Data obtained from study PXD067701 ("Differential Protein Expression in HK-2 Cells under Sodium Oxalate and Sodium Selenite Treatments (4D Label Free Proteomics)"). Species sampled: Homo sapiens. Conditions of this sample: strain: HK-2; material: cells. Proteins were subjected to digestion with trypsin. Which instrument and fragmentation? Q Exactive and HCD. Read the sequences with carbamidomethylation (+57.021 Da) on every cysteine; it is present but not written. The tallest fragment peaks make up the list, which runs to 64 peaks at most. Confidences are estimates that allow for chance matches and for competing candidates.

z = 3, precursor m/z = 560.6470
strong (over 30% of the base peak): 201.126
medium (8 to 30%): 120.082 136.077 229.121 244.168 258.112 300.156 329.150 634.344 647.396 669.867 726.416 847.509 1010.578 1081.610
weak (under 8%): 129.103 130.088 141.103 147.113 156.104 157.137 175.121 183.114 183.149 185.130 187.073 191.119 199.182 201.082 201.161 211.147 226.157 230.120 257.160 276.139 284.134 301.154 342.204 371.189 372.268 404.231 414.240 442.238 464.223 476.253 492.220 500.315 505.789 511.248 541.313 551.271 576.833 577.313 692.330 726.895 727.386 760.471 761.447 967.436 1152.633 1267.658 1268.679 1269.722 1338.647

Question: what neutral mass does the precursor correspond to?
1678.919 Da; that is (m/z − 1.00728) times 3.

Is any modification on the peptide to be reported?
The answer is no.

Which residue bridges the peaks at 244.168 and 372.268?
The match is lysine (K): gap 128.100, residue mass 128.095.

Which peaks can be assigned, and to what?
* 201.126 = a2+
* 229.121 = b2+
* 847.509 = y7+
* 1010.578 = y8+
* 258.112 = internal ADA
* 669.867 = y12++
* 244.168 = y2+
* 647.396 = y5+
* 329.150 = internal ADAA
* 120.082 = imm. F
* 726.416 = y13++
* 300.156 = internal IAD
* 136.077 = imm. Y
* 1081.610 = y9+
* 634.344 = y11++
* 129.103 = y1-H2O+
* 760.471 = y6+
* 185.130 = internal IA
* 187.073 = internal AD
* 1267.658 = y11+
* 276.139 = internal FQ
* 576.833 = y10++
* 372.268 = y3+
* 1152.633 = y10+
* 541.313 = y9++
* 147.113 = y1+
* 404.231 = internal FQK
* 505.789 = y8++
* 500.315 = y4+
* 130.088 = y1-NH3+
* 342.204 = b3+
* 257.160 = internal QK
* 226.157 = y2-H2O+
* 476.253 = internal SIFQ

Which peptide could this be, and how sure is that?
1. DIIADAAYSIFQKPK, secure

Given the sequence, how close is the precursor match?
m/z calculated: 560.6383. Resulting error: +15.5 ppm.